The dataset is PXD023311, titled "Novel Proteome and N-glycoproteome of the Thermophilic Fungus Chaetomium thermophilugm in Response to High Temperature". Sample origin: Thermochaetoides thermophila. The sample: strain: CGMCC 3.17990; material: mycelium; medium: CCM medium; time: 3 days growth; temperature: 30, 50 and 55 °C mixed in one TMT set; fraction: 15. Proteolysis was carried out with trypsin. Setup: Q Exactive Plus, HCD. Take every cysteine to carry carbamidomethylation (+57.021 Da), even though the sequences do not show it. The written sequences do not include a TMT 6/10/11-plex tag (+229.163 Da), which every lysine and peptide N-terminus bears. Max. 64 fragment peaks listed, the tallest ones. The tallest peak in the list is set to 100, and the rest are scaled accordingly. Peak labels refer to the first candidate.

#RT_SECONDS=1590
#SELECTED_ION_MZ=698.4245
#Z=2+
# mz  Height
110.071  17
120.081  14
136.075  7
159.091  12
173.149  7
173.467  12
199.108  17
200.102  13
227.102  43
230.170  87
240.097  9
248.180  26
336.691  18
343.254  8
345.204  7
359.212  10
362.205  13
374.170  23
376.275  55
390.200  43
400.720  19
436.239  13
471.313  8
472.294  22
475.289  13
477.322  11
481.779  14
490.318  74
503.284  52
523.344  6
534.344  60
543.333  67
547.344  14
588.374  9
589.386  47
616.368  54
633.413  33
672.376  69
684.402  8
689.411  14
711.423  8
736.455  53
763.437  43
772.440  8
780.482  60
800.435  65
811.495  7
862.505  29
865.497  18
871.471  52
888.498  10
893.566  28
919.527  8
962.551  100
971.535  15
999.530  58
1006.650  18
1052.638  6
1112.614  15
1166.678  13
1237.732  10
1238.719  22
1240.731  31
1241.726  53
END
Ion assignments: 120.081 imm F; 230.170 cleaved tag; 362.205 a_1; 376.275 y_1; 390.200 b_1; 475.289 a_2; 477.322 y_2; 503.284 b_2; 534.344 y_3; 588.374 a_3; 616.368 b_3; 633.413 y_4; 763.437 b_4; 780.482 y_5; 862.505 b_5; 893.566 y_6; 919.527 b_6; 1006.650 y_7
Proposed sequence: CLIFVGTK
Chance of being right: 0.99
PTMs: only the fixed ones | Chemical formula: C59[13C]8H112N12[15N]2O15S | Calculated mass: 1394.8361 Da | Precursor mass error: -1.2 ppm | Matched intensity: 36% | Bonds covered: 7 of 7 | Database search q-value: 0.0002 | Species: Chaetomium thermophilum